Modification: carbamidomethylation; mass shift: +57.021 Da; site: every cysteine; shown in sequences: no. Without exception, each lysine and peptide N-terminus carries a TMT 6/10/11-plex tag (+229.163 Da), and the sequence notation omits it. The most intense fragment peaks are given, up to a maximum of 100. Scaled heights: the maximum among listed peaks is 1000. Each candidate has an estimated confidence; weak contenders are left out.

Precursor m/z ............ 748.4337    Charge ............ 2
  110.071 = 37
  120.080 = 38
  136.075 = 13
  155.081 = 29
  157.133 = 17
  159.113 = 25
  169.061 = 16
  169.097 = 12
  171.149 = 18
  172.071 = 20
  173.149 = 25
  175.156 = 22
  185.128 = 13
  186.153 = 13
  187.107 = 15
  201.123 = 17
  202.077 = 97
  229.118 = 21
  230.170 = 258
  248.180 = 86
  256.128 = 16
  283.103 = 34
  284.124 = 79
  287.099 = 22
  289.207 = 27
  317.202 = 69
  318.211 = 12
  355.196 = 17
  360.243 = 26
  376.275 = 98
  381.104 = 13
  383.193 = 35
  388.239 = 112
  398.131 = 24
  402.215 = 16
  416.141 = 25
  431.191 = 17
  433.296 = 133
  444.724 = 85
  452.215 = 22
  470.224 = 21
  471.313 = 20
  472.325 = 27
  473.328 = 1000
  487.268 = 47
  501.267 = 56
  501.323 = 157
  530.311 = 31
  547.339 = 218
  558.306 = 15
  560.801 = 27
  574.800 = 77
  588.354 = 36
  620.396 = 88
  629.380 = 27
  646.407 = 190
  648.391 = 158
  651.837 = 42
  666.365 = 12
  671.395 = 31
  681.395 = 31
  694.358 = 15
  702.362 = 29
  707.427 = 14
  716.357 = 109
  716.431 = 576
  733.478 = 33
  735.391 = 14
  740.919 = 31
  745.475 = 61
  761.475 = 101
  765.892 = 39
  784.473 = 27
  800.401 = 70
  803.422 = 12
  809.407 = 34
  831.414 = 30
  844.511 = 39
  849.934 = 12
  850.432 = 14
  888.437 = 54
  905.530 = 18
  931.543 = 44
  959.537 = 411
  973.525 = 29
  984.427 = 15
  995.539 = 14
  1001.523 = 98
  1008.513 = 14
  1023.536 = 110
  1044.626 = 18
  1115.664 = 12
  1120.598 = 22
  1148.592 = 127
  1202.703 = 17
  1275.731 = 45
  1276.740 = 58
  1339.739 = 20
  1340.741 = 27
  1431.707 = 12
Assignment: SALFLM[Oxidation]DPK (0.99)
Elemental formula: C63[13C]8H116N12[15N]2O18S; Precursor mass error: +0.4 ppm; Explained intensity: 55%; Bonds covered: 8 of 8; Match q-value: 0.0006; Residues the ladder does not order: none
Annotated peaks: 120.080 -> imm(F) | 230.170 -> whole tag | 289.207 -> a1 | 317.202 -> b1 | 360.243 -> a2 | 376.275 -> y1 | 388.239 -> b2 | 473.328 -> y2 | 501.323 -> b3 | 588.354 -> y3 | 620.396 -> a4 | 648.391 -> b4 | 671.395 -> y4-CH4SO | 716.431 -> precursor-CH4SO^2 | 733.478 -> a5 | 735.391 -> y4 | 761.475 -> b5 | 784.473 -> y5-CH4SO | 844.511 -> b6-CH4SO | 931.543 -> y6-CH4SO | 959.537 -> b7-CH4SO | 995.539 -> y6 | 1023.536 -> b7 | 1044.626 -> y7-CH4SO | 1115.664 -> y8-CH4SO | 1120.598 -> b8

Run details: Organism of origin: Chryseobacterium sp. P567. Experimental condition: strain: WX1; material: cells; time: 24 h; medium: doxycycline degradation medium. Digestion enzyme: trypsin. The mass spectrometer used was Orbitrap Exploris 480, with HCD as the fragmentation method.